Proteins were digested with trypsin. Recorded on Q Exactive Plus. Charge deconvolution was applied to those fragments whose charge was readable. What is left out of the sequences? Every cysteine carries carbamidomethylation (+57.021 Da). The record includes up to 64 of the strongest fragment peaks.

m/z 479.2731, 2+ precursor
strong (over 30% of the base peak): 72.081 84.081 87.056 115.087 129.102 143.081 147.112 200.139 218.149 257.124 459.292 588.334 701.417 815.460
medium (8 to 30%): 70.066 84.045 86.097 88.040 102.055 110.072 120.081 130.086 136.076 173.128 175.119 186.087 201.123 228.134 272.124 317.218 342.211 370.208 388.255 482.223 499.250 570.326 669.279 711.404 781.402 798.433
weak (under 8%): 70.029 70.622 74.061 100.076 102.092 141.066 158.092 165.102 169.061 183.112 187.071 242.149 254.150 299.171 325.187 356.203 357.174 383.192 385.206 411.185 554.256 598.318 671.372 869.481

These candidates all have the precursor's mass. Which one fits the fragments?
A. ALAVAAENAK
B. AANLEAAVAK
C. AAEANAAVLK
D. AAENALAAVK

Option B: AANLEAAVAK. Matched b and y ion counts: 2 for A, 12 for B, 4 for C and 6 for D.

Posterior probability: 99%
Fragment assignments: a2 = 115.087; y6 = 588.334; b2 = 143.081; y5 = 459.292; imm N = 87.056; imm K-NH3 = 84.081; y7 = 701.417; y8 = 815.460; b3 = 257.124; y1-H2O = 129.102; y2-H2O = 200.139; y2 = 218.149; y1 = 147.112; imm V = 72.081; imm L/I = 86.097; y4 = 388.255; y2-NH3 = 201.123; y3 = 317.218; internal AN = 186.087; y6-H2O = 570.326; y8-NH3 = 798.433; b5-NH3 = 482.223; imm E = 102.055; b5 = 499.250; internal NL = 228.134; y1-NH3 = 130.086; y7-H2O++ = 342.211; b4 = 370.208; internal EAA = 272.124; imm E-H2O = 84.045; internal AAV = 242.149; internal LEAA = 385.206; internal NLE = 357.174; internal AN-CO = 158.092; internal ANL = 299.171